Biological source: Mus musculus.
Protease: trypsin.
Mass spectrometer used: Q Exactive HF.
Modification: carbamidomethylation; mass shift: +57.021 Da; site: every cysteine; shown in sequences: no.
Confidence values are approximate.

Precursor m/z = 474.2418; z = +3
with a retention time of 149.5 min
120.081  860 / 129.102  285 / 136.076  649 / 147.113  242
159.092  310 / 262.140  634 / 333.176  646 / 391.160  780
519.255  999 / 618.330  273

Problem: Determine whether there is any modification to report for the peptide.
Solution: No modifications to list.

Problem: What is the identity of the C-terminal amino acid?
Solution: K, lysine.

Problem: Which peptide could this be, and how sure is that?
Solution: FQDLLDAVWADK
How sure: high, 99%
Could also be: none

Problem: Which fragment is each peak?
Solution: {"y1 +K": 147.113, "y2 +D": 262.140, "y3 +A": 333.176, "y4 +W": 519.255, "y5 +V": 618.330, "b3 +FQD": 391.160, "y1-H2O": 129.102, "Imm-F": 120.081, "Imm-W": 159.092}

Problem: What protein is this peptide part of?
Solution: Thrombospondin-1 (Thbs1, P35441), residues 75 to 86.